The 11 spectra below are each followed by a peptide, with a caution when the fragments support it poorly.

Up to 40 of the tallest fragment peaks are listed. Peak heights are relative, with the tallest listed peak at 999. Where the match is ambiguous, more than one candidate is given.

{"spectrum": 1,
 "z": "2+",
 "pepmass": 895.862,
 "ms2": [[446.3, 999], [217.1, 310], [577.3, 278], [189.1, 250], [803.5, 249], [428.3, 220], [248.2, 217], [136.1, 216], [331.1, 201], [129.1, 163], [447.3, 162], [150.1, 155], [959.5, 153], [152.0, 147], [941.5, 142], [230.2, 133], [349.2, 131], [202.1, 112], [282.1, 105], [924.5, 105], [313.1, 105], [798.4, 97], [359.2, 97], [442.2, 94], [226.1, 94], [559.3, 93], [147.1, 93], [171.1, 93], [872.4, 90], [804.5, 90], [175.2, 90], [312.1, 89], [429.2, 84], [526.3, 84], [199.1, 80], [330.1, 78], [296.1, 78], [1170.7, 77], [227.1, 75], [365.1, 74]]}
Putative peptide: SENSSTQSS[Phospho]PEMPTTK (confidence 0.90); SENSSTQS[Phospho]SPEMPTTK (confidence 0.05)
The doubt is over which residue is modified.
Modified residues: phosphorylation on S9; Molecular formula: C67H112N19O34PS; Intensity explained: 66%; Protein: Rap1 GTPase-activating protein 1 (Rap1gap, A2ALS5)
Peak annotations for the first candidate: {"y1-H2O": 129.1, "y1": 147.1, "a2": 189.1, "b2-H2O": 199.1, "b2": 217.1, "y2-H2O": 230.2, "y2": 248.2, "b3-H2O": 313.1, "b3": 331.1, "y3": 349.2, "y4-H2O": 428.3, "y4-H2O isotope": 429.2, "y4": 446.3, "y4 isotope": 447.3, "y5-H2O": 559.3, "y5": 577.3, "y7": 803.5, "y7 isotope": 804.5, "y8-H3PO4": 872.4, "y9-H3PO4": 959.5}

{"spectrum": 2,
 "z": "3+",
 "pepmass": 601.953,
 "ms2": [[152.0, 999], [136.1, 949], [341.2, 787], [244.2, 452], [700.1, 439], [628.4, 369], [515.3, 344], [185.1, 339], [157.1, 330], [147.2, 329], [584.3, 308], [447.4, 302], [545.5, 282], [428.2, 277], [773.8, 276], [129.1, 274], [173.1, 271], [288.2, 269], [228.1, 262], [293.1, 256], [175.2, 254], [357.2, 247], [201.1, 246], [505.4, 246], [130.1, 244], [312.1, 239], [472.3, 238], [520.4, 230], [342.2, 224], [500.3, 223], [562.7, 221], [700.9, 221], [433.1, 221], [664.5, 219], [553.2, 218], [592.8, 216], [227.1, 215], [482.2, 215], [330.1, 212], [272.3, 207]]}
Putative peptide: SPSDLSPES[Phospho]PVLSSPPK (confidence 0.80); SPSDLS[Phospho]PESPVLSSPPK (confidence 0.15)
The doubt is over which residue is modified.
Protein: Stathmin-3 (Stmn3, O70166)
Peak annotations for the first candidate: {"y1-H2O": 129.1, "y1": 147.2, "a2": 157.1, "b2": 185.1, "y2": 244.2, "b3": 272.3, "y3": 341.2, "y4": 428.2, "y9-H3PO4++": 447.4, "b5": 500.3, "y5": 515.3, "y6": 628.4}

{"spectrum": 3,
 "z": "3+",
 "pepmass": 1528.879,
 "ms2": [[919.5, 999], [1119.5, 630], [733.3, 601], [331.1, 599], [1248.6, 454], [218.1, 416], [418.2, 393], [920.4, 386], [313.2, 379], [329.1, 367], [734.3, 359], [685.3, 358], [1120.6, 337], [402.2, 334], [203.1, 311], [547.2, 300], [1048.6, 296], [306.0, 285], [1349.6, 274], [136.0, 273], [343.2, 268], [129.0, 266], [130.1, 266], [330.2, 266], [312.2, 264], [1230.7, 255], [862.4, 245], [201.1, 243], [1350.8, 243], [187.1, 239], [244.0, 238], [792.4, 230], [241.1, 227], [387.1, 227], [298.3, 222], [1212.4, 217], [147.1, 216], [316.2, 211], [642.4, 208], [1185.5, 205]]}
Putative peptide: none found

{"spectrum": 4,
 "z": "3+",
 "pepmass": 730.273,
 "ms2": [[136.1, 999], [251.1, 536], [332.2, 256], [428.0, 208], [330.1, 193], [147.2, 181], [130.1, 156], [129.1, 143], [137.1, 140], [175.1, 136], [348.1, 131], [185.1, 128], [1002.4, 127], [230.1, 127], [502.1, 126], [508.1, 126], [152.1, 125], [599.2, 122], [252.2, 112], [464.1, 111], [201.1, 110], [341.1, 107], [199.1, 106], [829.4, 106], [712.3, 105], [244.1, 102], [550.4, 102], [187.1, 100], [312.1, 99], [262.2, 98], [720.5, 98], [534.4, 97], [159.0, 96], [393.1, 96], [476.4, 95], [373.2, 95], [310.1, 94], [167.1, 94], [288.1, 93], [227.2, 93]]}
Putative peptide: not identified

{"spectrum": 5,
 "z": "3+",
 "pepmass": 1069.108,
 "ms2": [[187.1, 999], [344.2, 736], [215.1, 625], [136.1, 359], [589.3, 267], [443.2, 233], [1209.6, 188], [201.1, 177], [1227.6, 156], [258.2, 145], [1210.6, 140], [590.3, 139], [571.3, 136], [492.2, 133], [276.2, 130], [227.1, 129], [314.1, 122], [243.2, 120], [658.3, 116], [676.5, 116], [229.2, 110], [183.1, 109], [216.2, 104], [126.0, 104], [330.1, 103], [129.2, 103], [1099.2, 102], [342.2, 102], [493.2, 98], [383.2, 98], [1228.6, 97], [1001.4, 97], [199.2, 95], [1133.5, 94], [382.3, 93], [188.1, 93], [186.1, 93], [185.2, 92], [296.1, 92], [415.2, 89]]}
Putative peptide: none found

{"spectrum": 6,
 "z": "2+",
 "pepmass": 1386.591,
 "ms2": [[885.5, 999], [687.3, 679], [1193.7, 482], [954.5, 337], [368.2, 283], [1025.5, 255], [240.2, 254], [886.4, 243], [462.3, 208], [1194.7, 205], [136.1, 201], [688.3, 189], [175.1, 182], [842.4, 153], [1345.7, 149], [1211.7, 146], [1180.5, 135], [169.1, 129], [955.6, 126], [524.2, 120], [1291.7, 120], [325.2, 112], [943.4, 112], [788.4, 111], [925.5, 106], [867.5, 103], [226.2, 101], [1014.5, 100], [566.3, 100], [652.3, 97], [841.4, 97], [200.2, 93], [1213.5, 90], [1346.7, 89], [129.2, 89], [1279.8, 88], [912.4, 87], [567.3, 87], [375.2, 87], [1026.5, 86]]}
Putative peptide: unassigned

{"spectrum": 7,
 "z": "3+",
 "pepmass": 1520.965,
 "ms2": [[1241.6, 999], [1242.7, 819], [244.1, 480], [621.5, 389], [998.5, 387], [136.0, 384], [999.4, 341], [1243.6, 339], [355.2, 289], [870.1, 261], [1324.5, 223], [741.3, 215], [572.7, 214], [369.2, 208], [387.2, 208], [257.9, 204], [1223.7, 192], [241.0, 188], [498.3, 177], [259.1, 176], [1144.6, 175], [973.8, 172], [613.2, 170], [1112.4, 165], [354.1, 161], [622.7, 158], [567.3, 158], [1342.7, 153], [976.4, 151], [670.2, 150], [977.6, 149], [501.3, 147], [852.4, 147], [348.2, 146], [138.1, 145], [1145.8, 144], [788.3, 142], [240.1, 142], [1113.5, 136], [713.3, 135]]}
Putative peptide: unidentified

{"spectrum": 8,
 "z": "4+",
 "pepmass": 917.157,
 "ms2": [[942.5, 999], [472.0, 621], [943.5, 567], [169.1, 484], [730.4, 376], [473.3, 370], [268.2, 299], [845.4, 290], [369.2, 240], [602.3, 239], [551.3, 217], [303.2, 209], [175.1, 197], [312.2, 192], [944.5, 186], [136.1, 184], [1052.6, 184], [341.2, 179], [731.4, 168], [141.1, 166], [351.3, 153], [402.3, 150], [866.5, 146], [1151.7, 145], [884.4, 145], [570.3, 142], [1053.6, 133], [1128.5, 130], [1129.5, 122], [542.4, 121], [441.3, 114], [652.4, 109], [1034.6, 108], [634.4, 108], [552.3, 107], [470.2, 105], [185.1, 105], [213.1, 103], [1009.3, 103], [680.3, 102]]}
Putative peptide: no peptide assigned

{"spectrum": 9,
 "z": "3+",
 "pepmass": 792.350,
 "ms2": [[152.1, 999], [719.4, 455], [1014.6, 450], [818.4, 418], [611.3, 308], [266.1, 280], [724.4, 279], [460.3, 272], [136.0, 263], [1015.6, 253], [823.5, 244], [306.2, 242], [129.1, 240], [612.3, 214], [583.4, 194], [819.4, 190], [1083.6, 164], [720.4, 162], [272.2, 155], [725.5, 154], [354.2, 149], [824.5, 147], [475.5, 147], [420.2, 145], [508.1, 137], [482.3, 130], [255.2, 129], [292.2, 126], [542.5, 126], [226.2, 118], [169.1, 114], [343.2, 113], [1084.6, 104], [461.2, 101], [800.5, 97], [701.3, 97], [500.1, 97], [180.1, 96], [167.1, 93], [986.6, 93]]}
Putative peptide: unassigned

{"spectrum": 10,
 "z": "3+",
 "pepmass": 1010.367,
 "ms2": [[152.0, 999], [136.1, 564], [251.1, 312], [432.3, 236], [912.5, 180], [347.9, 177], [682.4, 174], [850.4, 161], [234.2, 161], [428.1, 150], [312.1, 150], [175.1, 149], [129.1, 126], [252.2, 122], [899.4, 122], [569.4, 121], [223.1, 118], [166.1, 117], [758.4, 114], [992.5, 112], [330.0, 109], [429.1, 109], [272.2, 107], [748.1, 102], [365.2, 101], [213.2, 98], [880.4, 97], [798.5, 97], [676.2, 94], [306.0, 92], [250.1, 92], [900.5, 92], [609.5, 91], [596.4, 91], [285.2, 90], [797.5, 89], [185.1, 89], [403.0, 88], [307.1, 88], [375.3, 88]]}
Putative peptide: no reliable match

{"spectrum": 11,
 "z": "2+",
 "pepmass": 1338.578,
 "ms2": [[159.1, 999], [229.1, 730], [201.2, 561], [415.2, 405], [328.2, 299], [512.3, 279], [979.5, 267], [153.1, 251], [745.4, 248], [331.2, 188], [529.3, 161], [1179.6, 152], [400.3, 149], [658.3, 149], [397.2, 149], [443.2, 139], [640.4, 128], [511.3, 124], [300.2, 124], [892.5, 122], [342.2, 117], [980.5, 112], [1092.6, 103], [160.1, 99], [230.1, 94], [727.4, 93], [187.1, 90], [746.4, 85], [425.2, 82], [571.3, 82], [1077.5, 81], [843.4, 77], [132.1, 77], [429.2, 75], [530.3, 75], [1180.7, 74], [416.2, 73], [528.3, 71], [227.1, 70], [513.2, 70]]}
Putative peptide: DLWPMVSPEDTQSLSFSEES[Phospho]PSK (confidence 0.95)
Modified residues: phosphorylation on S20; Molecular formula: C113H171N26O45PS; Intensity explained: 72%; Protein: Microtubule-associated protein 1A (Map1a, Q9QYR6)
Peak annotations: {"immonium W": 159.1, "a2": 201.2, "b2": 229.1, "y3": 331.2, "b3-H2O": 397.2, "y4-H3PO4": 400.3, "b3": 415.2, "b3 isotope": 416.2, "b4": 512.3, "b4 isotope": 513.2, "y5-H3PO4": 529.3, "y5-H3PO4 isotope": 530.3, "y6-H3PO4": 658.3, "y7-H3PO4": 745.4, "y7-H3PO4 isotope": 746.4, "y7": 843.4, "y8-H3PO4": 892.5, "y9-H3PO4": 979.5, "y9-H3PO4 isotope": 980.5, "y9": 1077.5, "y10-H3PO4": 1092.6, "y11-H3PO4": 1179.6, "y11-H3PO4 isotope": 1180.7}

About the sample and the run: The sample was prepared from Mus musculus. Run on Orbitrap Fusion Lumos. Fragments were measured at unit resolution, so match them within 0.5 m/z.